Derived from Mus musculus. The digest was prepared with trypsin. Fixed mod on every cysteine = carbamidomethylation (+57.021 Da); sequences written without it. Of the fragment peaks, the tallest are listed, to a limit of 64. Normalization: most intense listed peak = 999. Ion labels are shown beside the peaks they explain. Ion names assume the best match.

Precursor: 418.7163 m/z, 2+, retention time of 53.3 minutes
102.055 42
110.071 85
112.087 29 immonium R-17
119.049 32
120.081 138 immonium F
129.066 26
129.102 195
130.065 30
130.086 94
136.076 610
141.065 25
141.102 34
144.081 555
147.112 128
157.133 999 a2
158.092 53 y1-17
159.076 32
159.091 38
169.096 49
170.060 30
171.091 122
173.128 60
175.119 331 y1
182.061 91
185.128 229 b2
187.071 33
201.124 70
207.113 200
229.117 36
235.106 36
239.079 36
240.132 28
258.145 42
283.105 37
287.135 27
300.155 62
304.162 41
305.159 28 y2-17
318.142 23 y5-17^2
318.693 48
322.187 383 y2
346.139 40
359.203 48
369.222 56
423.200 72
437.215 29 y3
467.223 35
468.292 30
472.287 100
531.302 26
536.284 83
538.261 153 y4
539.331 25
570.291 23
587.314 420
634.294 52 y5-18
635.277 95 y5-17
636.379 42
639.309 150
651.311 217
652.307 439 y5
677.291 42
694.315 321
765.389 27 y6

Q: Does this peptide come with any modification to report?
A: No.

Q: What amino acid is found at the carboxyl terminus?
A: Arginine, R.

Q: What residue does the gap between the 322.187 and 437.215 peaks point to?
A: Spacing 115.028 -> aspartate (D), residue mass 115.027.

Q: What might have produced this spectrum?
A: ALNTDFR
Conf.: 0.99
Runners-up: none close

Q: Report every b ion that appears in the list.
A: b2.